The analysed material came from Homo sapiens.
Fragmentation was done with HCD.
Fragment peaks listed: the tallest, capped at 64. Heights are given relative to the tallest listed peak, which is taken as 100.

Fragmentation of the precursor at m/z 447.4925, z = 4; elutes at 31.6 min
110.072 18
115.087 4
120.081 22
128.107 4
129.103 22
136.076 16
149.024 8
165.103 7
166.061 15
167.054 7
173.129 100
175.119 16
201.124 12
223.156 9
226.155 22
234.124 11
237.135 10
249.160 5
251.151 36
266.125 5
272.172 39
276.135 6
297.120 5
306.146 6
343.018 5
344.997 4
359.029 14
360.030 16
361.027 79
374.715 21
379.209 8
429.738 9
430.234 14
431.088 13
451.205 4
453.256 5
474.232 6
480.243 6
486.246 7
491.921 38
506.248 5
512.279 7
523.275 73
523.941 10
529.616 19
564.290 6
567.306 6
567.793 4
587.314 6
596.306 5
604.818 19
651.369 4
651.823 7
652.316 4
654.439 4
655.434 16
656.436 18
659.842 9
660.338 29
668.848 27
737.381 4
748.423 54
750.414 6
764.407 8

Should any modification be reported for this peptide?
No, none.

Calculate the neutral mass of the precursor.
1785.941 Da, obtained as 4 × (m/z − 1.00728).

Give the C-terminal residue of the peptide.
That is arginine (R).

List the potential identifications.
1. SLLHQGQFQPKPNHR | 99%

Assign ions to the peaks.
175.119 -> y1 +R, 523.275 -> y4 +PNH, 651.369 -> y5 +K, 748.423 -> y6 +P, 374.715 -> y6^2+, 512.279 -> y8^2+ +FQ, 604.818 -> y10^2+ +GQ, 668.848 -> y11^2+ +Q, 737.381 -> y12^2+ +H, 491.921 -> y12^3+, 529.616 -> y13^3+ +L, 567.306 -> y14^3+ +L, 201.124 -> b2 +SL, 764.407 -> b7, 506.248 -> y4-NH3, 430.234 -> y7-NH3^2+, 567.793 -> y9-NH3^2+, 596.306 -> y10-NH3^2+, 660.338 -> y11-NH3^2+, 173.129 -> a2, 223.156 -> internal LH-CO, 226.155 -> internal PK, 251.151 -> internal LH, 266.125 -> internal HQ, 276.135 -> internal QF, 379.209 -> internal LHQ, 451.205 -> internal HQGQ, 110.072 -> H immonium, 120.081 -> F immonium

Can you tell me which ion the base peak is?
m/z 173.129 = a2; the first 2 residues (SL), charge 1+, minus CO.